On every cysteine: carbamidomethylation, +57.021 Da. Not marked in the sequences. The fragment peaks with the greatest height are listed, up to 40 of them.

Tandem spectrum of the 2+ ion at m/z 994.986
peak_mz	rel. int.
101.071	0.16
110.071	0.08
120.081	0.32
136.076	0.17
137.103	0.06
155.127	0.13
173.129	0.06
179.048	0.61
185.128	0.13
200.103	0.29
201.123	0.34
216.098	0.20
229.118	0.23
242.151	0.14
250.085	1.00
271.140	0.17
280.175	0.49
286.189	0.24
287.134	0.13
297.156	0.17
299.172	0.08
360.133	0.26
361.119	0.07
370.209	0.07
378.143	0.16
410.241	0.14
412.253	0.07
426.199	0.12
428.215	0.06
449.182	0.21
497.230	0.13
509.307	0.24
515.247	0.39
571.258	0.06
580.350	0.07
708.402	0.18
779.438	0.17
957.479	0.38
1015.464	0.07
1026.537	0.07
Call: DLSQAPFSWPAGALVAQAC
Confidence: 90%
Modified residues: only the fixed ones
Chemical formula: C89H133N23O27S
Theoretical neutral mass: 1987.9462 Da
Protein: Putative peptidyl-tRNA hydrolase PTRHD1 (PTRHD1, Q6GMV3)
Ions assigned:
250.085 y2
179.048 y1
515.247 b5
957.479 y10
201.123 a2
120.081 F immonium
200.103 internal QA
360.133 y3-H2O
509.307 internal PAGALV
229.118 b2
449.182 y4
216.098 internal SQ
271.140 internal AQA
297.156 internal QAP
378.143 y3
101.071 Q immonium
410.241 internal PAGAL
242.151 internal GAL
185.128 internal AL
287.134 internal SQA
497.230 b5-H2O
426.199 b4-H2O
299.172 internal VAQ
361.119 y3-NH3
370.209 internal VAQA
412.253 internal LVAQ

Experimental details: This one is from Homo sapiens. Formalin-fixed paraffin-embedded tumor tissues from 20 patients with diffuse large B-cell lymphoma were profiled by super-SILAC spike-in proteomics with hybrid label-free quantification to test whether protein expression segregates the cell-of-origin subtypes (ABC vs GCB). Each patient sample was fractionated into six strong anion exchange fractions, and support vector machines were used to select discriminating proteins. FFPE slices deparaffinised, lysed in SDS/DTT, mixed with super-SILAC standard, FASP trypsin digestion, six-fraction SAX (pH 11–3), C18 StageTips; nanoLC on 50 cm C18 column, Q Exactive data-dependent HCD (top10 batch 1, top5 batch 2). Recorded for this sample: material: formalin-fixed paraffin-embedded tumor tissue; clinical group: diffuse large B-cell lymphoma; mixed: patient tumor and super-SILAC cell line standard; extract: tryptic peptides, strong anion exchange fractionation. Fragmentation was carried out by HCD.